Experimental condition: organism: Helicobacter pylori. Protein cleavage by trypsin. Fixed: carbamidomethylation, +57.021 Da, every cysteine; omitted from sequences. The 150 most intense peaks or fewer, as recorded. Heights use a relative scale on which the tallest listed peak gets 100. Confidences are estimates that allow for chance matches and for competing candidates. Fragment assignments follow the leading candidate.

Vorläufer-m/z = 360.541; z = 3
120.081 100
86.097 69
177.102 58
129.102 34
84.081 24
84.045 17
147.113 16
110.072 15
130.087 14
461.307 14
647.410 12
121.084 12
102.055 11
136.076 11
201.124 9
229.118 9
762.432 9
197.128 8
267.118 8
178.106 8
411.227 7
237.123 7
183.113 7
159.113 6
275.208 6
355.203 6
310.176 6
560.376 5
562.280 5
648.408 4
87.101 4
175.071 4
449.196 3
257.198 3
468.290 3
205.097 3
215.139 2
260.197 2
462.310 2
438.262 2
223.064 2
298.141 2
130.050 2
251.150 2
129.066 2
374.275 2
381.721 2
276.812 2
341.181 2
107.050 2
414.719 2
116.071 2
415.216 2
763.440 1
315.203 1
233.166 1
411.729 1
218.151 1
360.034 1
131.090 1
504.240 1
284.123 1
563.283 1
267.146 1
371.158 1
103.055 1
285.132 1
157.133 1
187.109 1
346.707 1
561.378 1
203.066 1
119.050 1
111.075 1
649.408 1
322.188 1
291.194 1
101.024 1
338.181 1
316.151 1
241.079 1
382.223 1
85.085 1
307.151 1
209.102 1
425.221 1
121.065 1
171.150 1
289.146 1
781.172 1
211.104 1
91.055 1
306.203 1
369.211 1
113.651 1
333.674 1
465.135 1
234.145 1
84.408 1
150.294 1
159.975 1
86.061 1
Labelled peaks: 147.11 (y(1) +K), 275.21 (y(2) +K), 374.28 (y(3) +V), 461.31 (y(4) +S), 560.38 (y(5) +V), 647.41 (y(6) +S), 762.43 (y(7) +D), 381.72 (y(7)++), 438.26 (y(8)++ +L), 205.10 (b(2) +GF), 129.10 (y(1)-H2O), 130.09 (y(1)-NH3), 257.20 (y(2)-H2O), 315.20 (y(6)-H2O++), 177.10 (a(2)), 159.11 (SV-CO internal), 175.07 (DS-CO internal), 187.11 (SV internal), 201.12 (LD-CO internal), 203.07 (DS internal), 229.12 (LD internal), 298.14 (LDS-H2O internal), 316.15 (LDS internal), 415.22 (LDSV internal), 84.08 (immonium K-NH3), 86.10 (immonium L/I), 120.08 (immonium F), 85.09 (immonium K-NH3 isotope), 87.10 (immonium L/I isotope), 121.08 (immonium F isotope), 131.09 (y(1)-NH3 isotope), 178.11 (a(2) isotope), 382.22 (y(7)++ isotope), 462.31 (y(4) isotope), 561.38 (y(5) isotope), 648.41 (y(6) isotope), 649.41 (y(6) 2nd isotope), 763.44 (y(7) isotope)
Top candidate: GFLDSVSVKK
Certainty: high, 99%
Monoisotopic mass: 1078.6023 Da
Matched intensity: 71%
Bonds covered: 8 of 9
Protein match: ATP synthase subunit alpha (atpA, P55987)
Taxon: Helicobacter pylori
Observed mass: 1078.601 Da
Residues the ladder does not order: G1-F2